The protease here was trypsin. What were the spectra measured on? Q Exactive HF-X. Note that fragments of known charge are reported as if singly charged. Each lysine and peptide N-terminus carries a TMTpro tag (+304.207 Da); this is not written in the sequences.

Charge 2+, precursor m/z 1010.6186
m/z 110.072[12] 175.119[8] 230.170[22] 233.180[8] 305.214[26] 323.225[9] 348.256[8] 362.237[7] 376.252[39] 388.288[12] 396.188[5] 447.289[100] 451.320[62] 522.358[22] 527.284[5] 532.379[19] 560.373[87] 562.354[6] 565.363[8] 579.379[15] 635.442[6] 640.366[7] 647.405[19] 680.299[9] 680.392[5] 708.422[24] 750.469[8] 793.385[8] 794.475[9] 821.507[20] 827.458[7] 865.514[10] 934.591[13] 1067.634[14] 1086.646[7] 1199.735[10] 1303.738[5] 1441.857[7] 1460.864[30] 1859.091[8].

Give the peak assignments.
y1 +K at 451.320, y2 +Q at 579.379, y3 +E at 708.422, y4 +L at 821.507, y5 +L at 934.591, y10 at 1460.864, b1 +A at 376.252, b2 +A at 447.289, b3 +I at 560.373, b8 at 1086.646, b9 +L at 1199.735, b11 +LE at 1441.857, y2-17 at 562.354, a1 at 348.256, a3 at 532.379, PTNTL internal at 527.284, PTNTLL internal at 640.366, cleaved tag at 305.214

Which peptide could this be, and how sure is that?
AAIPTNTLLLEQK
Conf.: firm